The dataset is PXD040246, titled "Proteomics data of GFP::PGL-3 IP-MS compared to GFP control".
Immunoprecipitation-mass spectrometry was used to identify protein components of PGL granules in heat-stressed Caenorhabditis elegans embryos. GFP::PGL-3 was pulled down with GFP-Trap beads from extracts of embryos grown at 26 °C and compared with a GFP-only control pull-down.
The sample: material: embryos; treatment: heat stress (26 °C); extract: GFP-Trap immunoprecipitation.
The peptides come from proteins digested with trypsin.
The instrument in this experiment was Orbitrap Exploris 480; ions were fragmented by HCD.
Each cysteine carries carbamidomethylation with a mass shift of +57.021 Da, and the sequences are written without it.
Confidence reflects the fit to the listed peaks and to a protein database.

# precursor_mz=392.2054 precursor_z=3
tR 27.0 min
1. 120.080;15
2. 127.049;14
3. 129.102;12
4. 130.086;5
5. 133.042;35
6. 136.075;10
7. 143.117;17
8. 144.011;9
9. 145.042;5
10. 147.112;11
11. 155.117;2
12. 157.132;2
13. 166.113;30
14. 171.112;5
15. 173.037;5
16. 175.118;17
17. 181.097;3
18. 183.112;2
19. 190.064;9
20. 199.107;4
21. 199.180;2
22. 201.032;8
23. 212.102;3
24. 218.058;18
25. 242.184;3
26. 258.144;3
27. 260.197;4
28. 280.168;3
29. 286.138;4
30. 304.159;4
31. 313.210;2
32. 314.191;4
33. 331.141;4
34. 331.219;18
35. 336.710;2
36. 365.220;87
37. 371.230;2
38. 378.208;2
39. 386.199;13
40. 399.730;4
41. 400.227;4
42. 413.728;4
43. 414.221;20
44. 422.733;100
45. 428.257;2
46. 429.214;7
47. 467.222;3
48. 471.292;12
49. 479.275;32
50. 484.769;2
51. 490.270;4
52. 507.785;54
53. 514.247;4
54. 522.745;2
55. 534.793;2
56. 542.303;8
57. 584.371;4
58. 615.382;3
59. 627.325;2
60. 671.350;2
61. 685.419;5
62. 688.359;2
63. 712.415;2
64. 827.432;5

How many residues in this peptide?
It has 10 residues.

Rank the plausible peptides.
CGLN(deam)GLIDRR
How sure: 99%

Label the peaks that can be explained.
133.042  a1
143.117  int. GL-CO
166.113  y2++
171.112  int. GL
175.118  y1
190.064  a2
218.058  b2
280.168  y4++
286.138  int. GLN(deam)
313.210  y2-H2O
314.191  y2-NH3
331.141  b3
331.219  y2
336.710  y5++
365.220  y6++
386.199  prec-H2O+++
413.728  y7-H2O++
414.221  y7-NH3++
422.733  y7++
429.214  y3-NH3
479.275  y8++
507.785  y9++
542.303  y4-NH3
827.432  y7-NH3

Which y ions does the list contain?
y1, y2, y4, y5, y6, y7, y8 and y9.